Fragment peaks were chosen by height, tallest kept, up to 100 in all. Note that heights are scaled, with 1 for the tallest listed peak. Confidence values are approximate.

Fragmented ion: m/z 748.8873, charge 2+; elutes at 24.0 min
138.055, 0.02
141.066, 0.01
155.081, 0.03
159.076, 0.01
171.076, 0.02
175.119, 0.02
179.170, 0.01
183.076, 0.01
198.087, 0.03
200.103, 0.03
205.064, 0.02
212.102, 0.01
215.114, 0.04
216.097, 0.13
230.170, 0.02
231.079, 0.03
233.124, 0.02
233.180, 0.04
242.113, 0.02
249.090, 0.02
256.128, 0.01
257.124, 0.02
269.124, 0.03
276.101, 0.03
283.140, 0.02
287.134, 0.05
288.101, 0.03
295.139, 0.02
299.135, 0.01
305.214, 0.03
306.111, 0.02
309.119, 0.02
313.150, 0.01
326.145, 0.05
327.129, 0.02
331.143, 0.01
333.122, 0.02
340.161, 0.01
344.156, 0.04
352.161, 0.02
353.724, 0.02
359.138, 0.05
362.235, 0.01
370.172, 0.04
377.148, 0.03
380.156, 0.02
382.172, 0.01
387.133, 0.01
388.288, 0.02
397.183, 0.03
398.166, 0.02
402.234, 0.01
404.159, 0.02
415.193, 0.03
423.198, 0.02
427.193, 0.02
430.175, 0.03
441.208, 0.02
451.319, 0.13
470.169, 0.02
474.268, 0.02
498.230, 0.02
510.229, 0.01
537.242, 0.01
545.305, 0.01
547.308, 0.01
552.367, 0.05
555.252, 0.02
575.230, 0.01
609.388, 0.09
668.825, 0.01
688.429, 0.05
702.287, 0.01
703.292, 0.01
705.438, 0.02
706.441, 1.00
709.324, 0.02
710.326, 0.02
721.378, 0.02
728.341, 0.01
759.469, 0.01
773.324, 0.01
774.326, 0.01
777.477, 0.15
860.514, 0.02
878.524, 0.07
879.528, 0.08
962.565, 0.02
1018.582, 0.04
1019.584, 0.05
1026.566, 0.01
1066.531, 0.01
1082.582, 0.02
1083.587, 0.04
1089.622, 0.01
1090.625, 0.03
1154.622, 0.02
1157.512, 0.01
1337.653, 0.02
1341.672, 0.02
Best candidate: GASQAGM(ox)TAPGTK(tmtpro)
Assignment confidence: 99%
Alternative assignments: nothing close
Modifications: oxidation on M7 and a TMTpro tag on K13
Chemical formula: C55[13C]7H106N16[15N]2O22S
Calculated mass: 1495.7625 Da
Precursor mass error: -1.7 ppm
Share of listed intensity explained: 67%
Bond coverage: 9 of 12
Source protein: Calponin-1 (CNN1, P51911)
Taxon: Homo sapiens
Measured neutral mass: 1495.760 Da
Peak identities: 141.07 [internal AS-H2O]; 155.08 [internal PG]; 159.08 [internal AS]; 198.09 [b3-H2O]; 200.10 [internal QA]; 205.06 [internal GM(ox)]; 216.10 [b3]; 231.08 [internal M(ox)T-H2O]; 249.09 [internal M(ox)T]; 256.13 [internal PGT]; 257.12 [internal QAG]; 269.12 [internal ASQ-H2O]; 276.10 [internal AGM(ox)]; 287.13 [internal ASQ]; 288.10 [internal GM(ox)T-H2O]; 305.21 [whole tag]; 306.11 [internal GM(ox)T]; 326.15 [b4-H2O]; 327.13 [b4-NH3]; 344.16 [b4]; 377.15 [internal AGM(ox)T]; 397.18 [b5-H2O]; 398.17 [b5-NH3]; 404.16 [internal QAGM(ox)]; 415.19 [b5]; 451.32 [y1]; 552.37 [y2]; 555.25 [b7-CH4SO]; 609.39 [y3]; 688.43 [y4-H2O]; 702.29 [b8-H2O]; 706.44 [y4]; 759.47 [y5-H2O]; 773.32 [b9-H2O]; 777.48 [y5]; 860.51 [y6-H2O]; 878.52 [y6]; 1018.58 [y8-CH4SO]; 1082.58 [y8]; 1089.62 [y9-CH4SO]

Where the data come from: Organism(s): Homo sapiens. Digestion was done with trypsin. Instrument: Orbitrap Exploris 480; fragmentation: HCD.